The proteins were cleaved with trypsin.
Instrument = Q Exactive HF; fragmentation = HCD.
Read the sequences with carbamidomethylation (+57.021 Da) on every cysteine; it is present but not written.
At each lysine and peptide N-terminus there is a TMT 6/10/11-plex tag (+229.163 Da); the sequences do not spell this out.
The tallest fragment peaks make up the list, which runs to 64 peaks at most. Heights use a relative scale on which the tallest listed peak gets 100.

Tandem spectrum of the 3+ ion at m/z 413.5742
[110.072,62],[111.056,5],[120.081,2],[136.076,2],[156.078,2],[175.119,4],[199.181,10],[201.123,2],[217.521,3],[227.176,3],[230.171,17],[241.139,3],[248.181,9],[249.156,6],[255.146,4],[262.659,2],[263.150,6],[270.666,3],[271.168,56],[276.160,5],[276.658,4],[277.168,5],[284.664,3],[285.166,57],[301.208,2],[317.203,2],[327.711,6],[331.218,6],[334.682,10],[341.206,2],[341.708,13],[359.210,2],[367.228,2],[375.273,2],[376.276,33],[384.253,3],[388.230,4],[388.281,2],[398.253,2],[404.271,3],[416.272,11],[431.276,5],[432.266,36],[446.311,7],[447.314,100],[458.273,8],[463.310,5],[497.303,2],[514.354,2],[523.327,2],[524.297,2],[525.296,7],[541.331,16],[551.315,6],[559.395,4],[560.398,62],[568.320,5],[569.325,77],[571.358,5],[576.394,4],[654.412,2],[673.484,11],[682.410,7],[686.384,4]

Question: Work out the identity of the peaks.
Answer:
175.119 y1 +R
458.273 y4 +SVP
571.358 y5 +L
686.384 y6 +D
317.203 b1 +S
416.272 b2 +V
277.168 b3(2+) +H
334.682 b4(2+) +D
255.146 y2-NH3
388.281 a2
110.072 immonium H
230.171 intact tag

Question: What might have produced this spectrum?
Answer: SVHDLSVPR (0.99)

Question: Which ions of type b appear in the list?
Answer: b1, b2, b3 and b4.

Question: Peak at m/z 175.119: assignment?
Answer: The peak at m/z 175.119 is y1: the last residue (R), charge 1+.